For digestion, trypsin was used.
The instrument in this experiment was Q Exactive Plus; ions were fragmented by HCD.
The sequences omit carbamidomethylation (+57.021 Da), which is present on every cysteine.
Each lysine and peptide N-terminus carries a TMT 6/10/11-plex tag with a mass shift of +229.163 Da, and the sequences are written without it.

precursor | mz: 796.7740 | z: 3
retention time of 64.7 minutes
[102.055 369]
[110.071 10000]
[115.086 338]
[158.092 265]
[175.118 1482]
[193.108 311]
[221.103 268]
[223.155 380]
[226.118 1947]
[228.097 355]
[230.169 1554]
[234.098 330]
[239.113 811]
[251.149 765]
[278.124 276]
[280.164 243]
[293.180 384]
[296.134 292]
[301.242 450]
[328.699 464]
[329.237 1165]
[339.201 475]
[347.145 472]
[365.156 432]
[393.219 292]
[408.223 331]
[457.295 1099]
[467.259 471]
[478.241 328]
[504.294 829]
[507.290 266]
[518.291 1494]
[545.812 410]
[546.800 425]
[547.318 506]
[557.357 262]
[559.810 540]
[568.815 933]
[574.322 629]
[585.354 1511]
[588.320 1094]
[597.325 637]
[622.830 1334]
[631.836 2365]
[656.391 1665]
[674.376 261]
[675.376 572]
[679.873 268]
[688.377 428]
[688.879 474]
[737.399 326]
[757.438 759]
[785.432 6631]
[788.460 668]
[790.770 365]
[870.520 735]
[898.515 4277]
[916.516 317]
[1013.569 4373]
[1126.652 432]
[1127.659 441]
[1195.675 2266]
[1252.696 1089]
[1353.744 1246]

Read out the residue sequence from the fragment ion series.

The precursor has m/z 796.7740 and charge 3+, which gives a neutral mass of 2387.300 Da.

In the y series, reading runs from the C-terminus and begins at water plus a proton (19.018):
y1 175.118: +156.100 = R
y 547.318: +372.200 = a gap, left open
y 675.376: +128.058 = Q
y 788.460: +113.084 = L/I
y 916.516: +128.056 = Q
y 1013.569: +97.053 = P
y 1126.652: +113.083 = L/I
y 1195.675: +69.023 = S(-18.01)
y 1252.696: +57.021 = G
y 1353.744: +101.048 = T
From the last y ion up to MH+: 1034.56 = a gap, left open

b ladder from the N-terminus, baseline proton = 1.007:
b1 329.237: +328.230 = V with the terminal +229.16
b2 457.295: +128.058 = Q
b3 585.354: +128.059 = Q
b4 656.391: +71.037 = A
b5 785.432: +129.041 = E
b6 898.515: +113.083 = L/I

Across the two ladders, b 898.515 to the complement of y 1353.744: 137.06 = H

Reading, N- to C-terminus: VQQAELHTGS[-18.0106]LPQLQ[gap 372.200]R (unresolved stretches are given as masses). Read L as L or I.

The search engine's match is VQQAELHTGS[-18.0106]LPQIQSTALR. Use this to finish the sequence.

- STAL: calculated 372.201, observed 372.200
The peptide's calculated mass is 2387.312 Da.

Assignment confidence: 0.90
Ions assigned:
110.071,H immonium
785.432,b5
1013.569,y9
898.515,b6
631.836,b10^2
1195.675,y11
226.118,int(PQ)
656.391,b4
230.169,cleaved tag
585.354,b3
518.291,b7^2
175.118,y1
622.830,b10-18^2
1353.744,y13
329.237,b1
457.295,b2
588.320,b9-18^2
1252.696,y12
568.815,b8^2
239.113,int(HT)
251.149,int(LH)
757.438,a5
870.520,a6
788.460,y7
597.325,b9^2
675.376,y6
559.810,b8-18^2
547.318,y5
339.201,int(LPQ)
688.879,b11^2 13C
467.259,int(PQIQ)
301.242,a1
1127.659,y10 13C
1126.652,y10
365.156,int(HTGS[-18.0106])
688.377,b11^2
223.155,int(LH-28)
102.055,E immonium
790.770,p-18^3
228.097,int(TGS[-18.0106])
408.223,int(S[-18.0106]LPQ)
916.516,y8
296.134,int(HTG)
278.124,int(HTG-18)
221.103,int(HT-18)
507.290,y9^2
158.092,y1-17
557.357,a3
280.164,int(S[-18.0106]LP)